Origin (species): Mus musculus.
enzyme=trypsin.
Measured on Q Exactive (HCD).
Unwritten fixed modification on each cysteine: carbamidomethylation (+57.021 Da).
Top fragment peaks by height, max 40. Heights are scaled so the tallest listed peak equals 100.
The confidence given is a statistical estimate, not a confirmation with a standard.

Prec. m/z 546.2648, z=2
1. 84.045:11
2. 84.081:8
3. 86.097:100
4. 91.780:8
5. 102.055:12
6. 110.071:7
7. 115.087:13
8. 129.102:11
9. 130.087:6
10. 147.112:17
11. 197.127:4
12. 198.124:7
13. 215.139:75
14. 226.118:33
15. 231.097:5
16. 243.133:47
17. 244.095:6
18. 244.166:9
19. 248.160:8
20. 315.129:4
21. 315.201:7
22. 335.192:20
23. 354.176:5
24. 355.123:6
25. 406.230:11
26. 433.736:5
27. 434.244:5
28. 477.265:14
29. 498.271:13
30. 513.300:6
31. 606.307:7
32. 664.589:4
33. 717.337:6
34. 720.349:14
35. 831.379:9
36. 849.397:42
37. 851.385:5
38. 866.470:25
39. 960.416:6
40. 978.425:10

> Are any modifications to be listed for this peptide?
No, there is none to report.

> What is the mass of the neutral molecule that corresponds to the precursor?
Mass (neutral) 1090.515 Da, computed as (m/z − 1.00728) × 2.

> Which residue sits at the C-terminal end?
Residue: lysine (K).

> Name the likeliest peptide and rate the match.
LEENEAASTK - almost certain, 99%

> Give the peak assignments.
[(84.045, "imm. E-H2O"), (84.081, "imm. K-NH3"), (86.097, "imm. L/I"), (102.055, "imm. E"), (129.102, "y1-H2O"), (130.087, "y1-NH3"), (147.112, "y1"), (215.139, "a2"), (243.133, "b2"), (244.095, "int. EN"), (248.160, "y2"), (315.129, "int. NEA"), (335.192, "y3"), (406.230, "y4"), (477.265, "y5"), (606.307, "y6"), (720.349, "y7"), (831.379, "y8-H2O"), (849.397, "y8"), (960.416, "y9-H2O"), (978.425, "y9")]

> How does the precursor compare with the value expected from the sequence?
We calculate m/z 546.2644, so the error is +0.7 ppm.

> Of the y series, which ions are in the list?
y1, y2, y3, y4, y5, y6, y7, y8 and y9.

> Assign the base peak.
Peak m/z 86.097 -> imm. L/I: the immonium ion of leucine or isoleucine.